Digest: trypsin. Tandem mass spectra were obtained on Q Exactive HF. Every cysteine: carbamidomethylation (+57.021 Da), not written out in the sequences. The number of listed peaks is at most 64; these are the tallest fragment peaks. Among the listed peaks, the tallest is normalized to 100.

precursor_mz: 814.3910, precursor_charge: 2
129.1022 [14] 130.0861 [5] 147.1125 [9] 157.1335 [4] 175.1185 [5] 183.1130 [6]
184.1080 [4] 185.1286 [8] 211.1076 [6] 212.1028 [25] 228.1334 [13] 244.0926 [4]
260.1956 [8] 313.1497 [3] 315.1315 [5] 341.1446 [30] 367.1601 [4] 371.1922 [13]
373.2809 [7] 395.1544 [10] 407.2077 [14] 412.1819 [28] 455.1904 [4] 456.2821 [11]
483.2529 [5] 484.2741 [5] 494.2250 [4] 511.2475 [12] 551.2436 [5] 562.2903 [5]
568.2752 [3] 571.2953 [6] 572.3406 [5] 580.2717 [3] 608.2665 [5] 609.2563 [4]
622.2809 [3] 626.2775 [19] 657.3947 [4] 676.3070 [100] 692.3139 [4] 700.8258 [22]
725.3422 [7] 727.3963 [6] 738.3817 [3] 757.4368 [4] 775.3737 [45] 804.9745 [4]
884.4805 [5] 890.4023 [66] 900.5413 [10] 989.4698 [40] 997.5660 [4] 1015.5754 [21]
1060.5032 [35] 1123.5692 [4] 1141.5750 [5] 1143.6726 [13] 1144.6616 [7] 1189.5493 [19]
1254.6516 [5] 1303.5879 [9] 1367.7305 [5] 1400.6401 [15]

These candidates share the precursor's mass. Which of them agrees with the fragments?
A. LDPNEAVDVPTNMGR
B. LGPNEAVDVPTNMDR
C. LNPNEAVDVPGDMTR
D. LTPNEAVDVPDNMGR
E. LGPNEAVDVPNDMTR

C fits best. Series b and y, matched ions: 1 for A, 2 for B, 14 for C, 1 for D and 3 for E.

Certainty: confident
Fragment ions: 175.1185 [y1] | 407.2077 [y3] | 676.3070 [y6] | 775.3737 [y7] | 890.4023 [y8] | 989.4698 [y9] | 1060.5032 [y10] | 1189.5493 [y11] | 1303.5879 [y12] | 1400.6401 [y13] | 700.8258 [y13++] | 228.1334 [b2] | 568.2752 [b5] | 738.3817 [b7] | 692.3139 [y13-NH3++] | 211.1076 [b2-NH3] | 551.2436 [b5-NH3] | 622.2809 [b6-NH3] | 184.1080 [internal NP-CO] | 212.1028 [internal NP] | 244.0926 [internal NE] | 315.1315 [internal NEA] | 341.1446 [internal PNE] | 412.1819 [internal PNEA] | 455.1904 [internal NPNE] | 511.2475 [internal PNEAV] | 626.2775 [internal PNEAVD]